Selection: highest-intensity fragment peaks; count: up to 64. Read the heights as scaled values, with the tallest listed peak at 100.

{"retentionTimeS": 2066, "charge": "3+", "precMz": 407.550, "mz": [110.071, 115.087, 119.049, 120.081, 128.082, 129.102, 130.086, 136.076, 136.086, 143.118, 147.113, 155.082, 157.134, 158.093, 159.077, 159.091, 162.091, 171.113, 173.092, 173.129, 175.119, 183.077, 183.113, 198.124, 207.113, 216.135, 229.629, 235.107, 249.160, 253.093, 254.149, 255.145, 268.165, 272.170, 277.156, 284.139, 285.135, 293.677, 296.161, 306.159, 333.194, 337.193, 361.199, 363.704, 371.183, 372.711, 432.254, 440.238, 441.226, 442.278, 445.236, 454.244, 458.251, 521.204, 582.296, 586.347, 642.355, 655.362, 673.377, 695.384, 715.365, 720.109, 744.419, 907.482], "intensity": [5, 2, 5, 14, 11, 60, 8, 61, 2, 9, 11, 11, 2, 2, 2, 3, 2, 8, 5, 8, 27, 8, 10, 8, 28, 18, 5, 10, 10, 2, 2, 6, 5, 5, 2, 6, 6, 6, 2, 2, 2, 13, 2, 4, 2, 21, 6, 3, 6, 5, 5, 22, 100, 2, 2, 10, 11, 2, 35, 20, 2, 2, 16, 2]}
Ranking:
#1 EAIYASKPWR | 0.90
PTMs: none
Chemical formula: C57H85N15O15
Calculated monoisotopic mass: 1219.6350 Da
Share of listed intensity explained: 64%
Organism: Homo sapiens
Precursor neutral mass: 1219.628 Da
Stretches of unproven order: E1-I3
Annotated peaks:
  136.076 immonium Y
  158.093 y1-NH3+
  159.077 internal-AS
  159.091 immonium W
  173.092 a2+
  175.119 y1+
  183.077 b2-H2O+
  198.124 internal-SK-H2O
  207.113 internal-YA-CO
  216.135 internal-SK
  229.629 y3++
  235.107 internal-YA
  249.160 internal-IY-CO
  277.156 internal-IY
  284.139 internal-PW
  293.677 y4++
  296.161 b3-H2O+
  337.193 y5++
  361.199 y2+
  363.704 y6-H2O++
  372.711 y6++
  440.238 y3-H2O+
  441.226 y3-NH3+
  445.236 y7-H2O++
  454.244 y7++
  458.251 y3+
  586.347 y4+
  655.362 y5-H2O+
  673.377 y5+
  744.419 y6+
  907.482 y7+

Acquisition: The sample was obtained from Homo sapiens. Acquired with HCD fragmentation.